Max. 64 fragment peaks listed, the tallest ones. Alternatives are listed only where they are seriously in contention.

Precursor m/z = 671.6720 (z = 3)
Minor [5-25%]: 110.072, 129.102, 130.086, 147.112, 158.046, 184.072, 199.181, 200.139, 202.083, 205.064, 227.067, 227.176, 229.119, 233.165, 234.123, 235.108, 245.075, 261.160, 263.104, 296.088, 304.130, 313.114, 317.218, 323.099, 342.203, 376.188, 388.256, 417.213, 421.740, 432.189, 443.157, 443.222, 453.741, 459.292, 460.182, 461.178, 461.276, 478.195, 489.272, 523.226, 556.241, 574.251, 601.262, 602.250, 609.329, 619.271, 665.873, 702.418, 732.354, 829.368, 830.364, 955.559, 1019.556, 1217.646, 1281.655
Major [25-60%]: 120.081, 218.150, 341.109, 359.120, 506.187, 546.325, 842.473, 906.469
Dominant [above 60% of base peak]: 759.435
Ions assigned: y9 (759.44), imm F (120.08), y10 (906.47), b3-18 (341.11), b3 (359.12), y6 (546.33), b4 (506.19), y2 (218.15), y10-64 (842.47), internal IDF (376.19), b5 (619.27), y8 (702.42), internal LID (342.20), y3 (317.22), b2 (245.08), internal FL-28 (233.17), internal LI-28 (199.18), b2-18 (227.07), y11 (1019.56), y1 (147.11), y4 (388.26), y1-18 (129.10), y10(2+) (453.74), internal SN-18 (184.07), internal ID (229.12), internal FLID (489.27), internal DF-28 (235.11), internal DF (263.10), y5 (459.29), internal FL (261.16), internal SN (202.08), y13 (1281.66), y11-64 (955.56), b7-17 (830.36), y10-64(2+) (421.74), y13-64 (1217.65), a4 (478.20), b1 (158.05), b5-18 (601.26), b5-17 (602.25), internal M[+15.9949]G (205.06), internal LI (227.18), internal DFLM[+15.9949] (523.23), b7-18 (829.37), y1-17 (130.09), b6 (732.35), y2-18 (200.14)
First choice: [+27.9949]-ESNFLIDFLM[+15.9949]GGVSAAVAK (confidence 90%)
PTMs: formylation on the N-terminus and oxidation on M10
Calculated monoisotopic mass: 2011.9925 Da
Matched intensity: 84%
Protein match: ADP,ATP carrier protein 2 (PET9, P18239)
Location: 20-38
Organism: Saccharomyces cerevisiae
Residues whose order the peaks leave open: D7-F8, G12-V13

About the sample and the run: The sample was prepared from Saccharomyces cerevisiae. The sample: material: mitochondria. Protease used: trypsin. The measurements were made on Orbitrap Exploris 480.